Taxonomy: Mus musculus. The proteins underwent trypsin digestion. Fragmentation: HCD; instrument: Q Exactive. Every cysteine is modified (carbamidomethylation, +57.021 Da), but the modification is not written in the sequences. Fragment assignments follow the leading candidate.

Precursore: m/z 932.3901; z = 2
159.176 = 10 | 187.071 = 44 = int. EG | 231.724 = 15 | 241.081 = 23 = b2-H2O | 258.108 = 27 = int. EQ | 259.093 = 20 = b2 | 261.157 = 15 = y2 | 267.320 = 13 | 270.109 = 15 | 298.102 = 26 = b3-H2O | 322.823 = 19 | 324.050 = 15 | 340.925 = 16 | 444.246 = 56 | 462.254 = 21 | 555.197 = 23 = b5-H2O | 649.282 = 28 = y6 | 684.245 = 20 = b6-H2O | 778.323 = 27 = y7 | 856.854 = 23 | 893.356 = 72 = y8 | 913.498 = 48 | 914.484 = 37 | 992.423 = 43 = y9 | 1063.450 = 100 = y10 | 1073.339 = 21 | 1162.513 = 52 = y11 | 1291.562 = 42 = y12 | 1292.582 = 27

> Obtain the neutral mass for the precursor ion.
1862.766 Da, where the mass equals 2 times (m/z − 1.00728).

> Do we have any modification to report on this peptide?
No, there is none to report.

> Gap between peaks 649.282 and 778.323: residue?
Delta = 129.041; match: glutamate (E) (residue mass 129.043).

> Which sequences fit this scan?
EEGEQEVAVDEGSDENK - high